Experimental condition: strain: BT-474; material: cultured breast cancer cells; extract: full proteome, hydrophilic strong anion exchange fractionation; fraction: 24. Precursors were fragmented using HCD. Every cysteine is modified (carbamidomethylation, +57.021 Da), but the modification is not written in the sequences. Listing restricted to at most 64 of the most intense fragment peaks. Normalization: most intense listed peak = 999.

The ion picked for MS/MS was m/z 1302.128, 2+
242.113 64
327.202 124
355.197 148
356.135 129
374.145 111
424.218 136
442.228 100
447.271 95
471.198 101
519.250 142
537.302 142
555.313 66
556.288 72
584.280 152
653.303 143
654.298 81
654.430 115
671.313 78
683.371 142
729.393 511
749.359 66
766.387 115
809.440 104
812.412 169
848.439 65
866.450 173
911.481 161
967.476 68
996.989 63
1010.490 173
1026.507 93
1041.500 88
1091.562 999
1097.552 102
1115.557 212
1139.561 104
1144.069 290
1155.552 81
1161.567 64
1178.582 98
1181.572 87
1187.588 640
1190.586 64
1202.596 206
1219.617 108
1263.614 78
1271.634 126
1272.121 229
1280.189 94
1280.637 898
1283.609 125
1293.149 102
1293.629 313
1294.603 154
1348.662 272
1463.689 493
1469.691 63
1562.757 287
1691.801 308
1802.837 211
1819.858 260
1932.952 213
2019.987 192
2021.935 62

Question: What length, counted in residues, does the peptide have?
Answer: Number of residues: 22.

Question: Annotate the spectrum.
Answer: int. SGP (242.113); int. SGPL (355.197); b3-H2O (356.135); b3 (374.145); int. PLHV (447.271); b4 (471.198); a5 (556.288); b5 (584.280); b6-H2O (653.303); b6 (671.313); y6 (729.393); b7-H2O (766.387); y7-H2O (848.439); y7 (866.450); y17²⁺ (1010.490); b9 (1041.500); y9 (1091.562); y19²⁺ (1115.557); y20²⁺ (1144.069); y21-H2O²⁺ (1178.582); y21²⁺ (1187.588); y10-NH3 (1202.596); y10 (1219.617); y11 (1348.662); y12 (1463.689); y13 (1562.757); y14 (1691.801); y15-NH3 (1802.837); y15 (1819.858); y16 (1932.952); y17 (2019.987)

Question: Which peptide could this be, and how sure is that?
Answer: [Carbamyl]-WSGPLSLQEVDEQPQHPLHVTY 99%

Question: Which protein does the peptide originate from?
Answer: Phosphatidylethanolamine-binding protein 1 (PEBP1, P30086), residues 8 to 29.

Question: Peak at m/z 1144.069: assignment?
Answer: The peak at m/z 1144.069 is y20²⁺: the last 20 residues (GPLSLQEVDEQPQHPLHVTY), charge 2+.

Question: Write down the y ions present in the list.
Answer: y6, y7, y9, y10, y11, y12, y13, y14, y15, y16, y17, y19, y20 and y21.